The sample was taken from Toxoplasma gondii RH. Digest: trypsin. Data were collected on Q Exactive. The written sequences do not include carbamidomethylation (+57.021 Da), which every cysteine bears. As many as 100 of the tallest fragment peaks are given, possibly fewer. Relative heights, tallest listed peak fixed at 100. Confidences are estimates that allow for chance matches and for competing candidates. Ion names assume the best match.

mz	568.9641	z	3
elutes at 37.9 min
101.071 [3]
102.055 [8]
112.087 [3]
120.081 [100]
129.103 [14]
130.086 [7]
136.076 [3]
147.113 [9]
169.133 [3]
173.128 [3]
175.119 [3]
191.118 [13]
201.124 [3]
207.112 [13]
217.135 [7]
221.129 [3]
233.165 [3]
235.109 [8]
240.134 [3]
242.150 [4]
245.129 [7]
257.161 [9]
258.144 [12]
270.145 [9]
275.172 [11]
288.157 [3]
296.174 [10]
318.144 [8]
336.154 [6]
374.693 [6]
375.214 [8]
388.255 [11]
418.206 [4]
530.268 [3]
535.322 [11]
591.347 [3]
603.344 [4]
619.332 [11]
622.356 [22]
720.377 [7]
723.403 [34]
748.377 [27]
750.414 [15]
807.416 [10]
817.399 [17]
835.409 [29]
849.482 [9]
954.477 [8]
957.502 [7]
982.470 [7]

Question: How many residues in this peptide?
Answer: Its length is 14 residues.

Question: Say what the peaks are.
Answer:
immonium F 120.081
y_6 723.403
b_7 835.409
b_6 748.377
y_5 622.356
b_7-18 817.399
y_1-18 129.103
int SF-28 207.112
a_2 191.118
y_2-17 258.144
y_3 388.255
y_4 535.322
b_5 619.332
y_2 275.172
a_7 807.416
y_1 147.113
y_2-18 257.161
immonium E 102.055
int SF 235.109
a_8 954.477
b_3 375.214
int SFT-18 318.144
int PF-28 217.135
y_8 957.502
y_1-17 130.086
a_6 720.377
b_8 982.470
int PF 245.129
b_6^2+ 374.693
int SFT 336.154
int LQ 242.150
b_7^2+ 418.206
int RPFE 530.268
immonium Q 101.071
immonium R-17 112.087

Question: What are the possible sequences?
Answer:
1. AFRPFESFTSFLQK (prob. 99%)

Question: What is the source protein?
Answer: Uncharacterized protein (TGVEG_292950, V5B071), residues 1741 to 1754 (not unique: other genes encoding it, 1).

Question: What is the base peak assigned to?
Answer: The peak at m/z 120.081 is the ion immonium F, which here means the immonium ion of phenylalanine.

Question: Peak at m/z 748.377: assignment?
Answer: m/z 748.377 corresponds to b_6, i.e. the first 6 residues (AFRPFE), charge 1+.

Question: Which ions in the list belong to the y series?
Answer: y1, y2, y3, y4, y5, y6 and y8.